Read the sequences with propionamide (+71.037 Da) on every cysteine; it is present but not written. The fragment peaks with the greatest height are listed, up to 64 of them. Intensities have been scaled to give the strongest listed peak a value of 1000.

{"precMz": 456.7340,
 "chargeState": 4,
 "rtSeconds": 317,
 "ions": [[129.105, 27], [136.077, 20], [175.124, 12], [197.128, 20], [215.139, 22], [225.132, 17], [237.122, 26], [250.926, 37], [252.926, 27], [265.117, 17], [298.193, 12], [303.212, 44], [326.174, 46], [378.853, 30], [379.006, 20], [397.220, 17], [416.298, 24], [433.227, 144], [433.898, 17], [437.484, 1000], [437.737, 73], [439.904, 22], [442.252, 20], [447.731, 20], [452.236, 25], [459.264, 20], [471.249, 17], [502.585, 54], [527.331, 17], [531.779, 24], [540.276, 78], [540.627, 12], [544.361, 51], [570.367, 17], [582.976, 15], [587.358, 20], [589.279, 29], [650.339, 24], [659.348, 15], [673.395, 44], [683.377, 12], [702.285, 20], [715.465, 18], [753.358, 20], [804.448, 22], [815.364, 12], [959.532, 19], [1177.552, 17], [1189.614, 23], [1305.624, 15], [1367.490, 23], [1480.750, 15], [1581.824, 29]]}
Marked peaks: {"459.264": "y_4", "587.358": "y_5", "715.465": "y_6", "959.532": "y_8", "1189.614": "y_10", "397.220": "y_10^3+", "659.348": "y_11^2+", "439.904": "y_11^3+", "1480.750": "y_12", "1581.824": "y_13", "442.252": "y_4-NH3", "650.339": "y_11-H2O^2+", "326.174": "b_3-H2O", "215.139": "a_2", "452.236": "prec-H2O^4+", "136.077": "imm Y"}
Candidate sequences:
1) ELTYQTEEDKKNVAR (90%)
Modifications: none | Theoretical neutral mass: 1822.9061 Da | Bond coverage: 8 of 14 | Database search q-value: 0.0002 | Precursor neutral mass: 1822.907 Da

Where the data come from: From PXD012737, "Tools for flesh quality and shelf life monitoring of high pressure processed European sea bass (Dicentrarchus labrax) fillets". The sample was obtained from Dicentrarchus labrax. Sample conditions: run type: pooled QC. The protease used was trypsin. Tandem mass spectra were obtained on TripleTOF 5600.